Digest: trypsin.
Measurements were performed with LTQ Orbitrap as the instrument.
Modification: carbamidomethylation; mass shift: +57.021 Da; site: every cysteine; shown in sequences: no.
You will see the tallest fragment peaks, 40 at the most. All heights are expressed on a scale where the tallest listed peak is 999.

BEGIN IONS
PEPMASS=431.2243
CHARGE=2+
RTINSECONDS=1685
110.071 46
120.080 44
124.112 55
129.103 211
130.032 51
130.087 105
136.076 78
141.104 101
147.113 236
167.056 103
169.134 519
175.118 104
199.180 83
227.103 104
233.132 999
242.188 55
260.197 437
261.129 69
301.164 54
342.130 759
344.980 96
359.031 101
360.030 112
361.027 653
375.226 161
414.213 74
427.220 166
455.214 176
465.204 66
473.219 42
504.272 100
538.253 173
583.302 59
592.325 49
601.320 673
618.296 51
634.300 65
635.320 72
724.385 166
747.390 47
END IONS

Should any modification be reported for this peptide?
Yes. Modification(s): oxidation on M1.

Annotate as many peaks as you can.
- y1, 147.113
- y2, 260.197
- y3, 375.226
- y4, 504.272
- y5, 601.320
- y5^2, 301.164
- b2, 261.129
- y1-H2O, 129.103
- y1-NH3, 130.087
- y2-H2O, 242.188
- y5-H2O, 583.302
- b5-CH4SO, 538.253
- a2, 233.132
- internal-PED, 342.130
- internal-LPED, 455.214

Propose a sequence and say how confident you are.
M(+15.99)LPEDLK - near certain

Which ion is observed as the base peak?
The peak at m/z 233.132 belongs to a2, i.e. the first 2 residues (ML), charge 1+, minus CO.

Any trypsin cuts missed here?
No missed cleavages.

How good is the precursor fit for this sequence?
The expected m/z is 431.2230, making the error +3.1 ppm.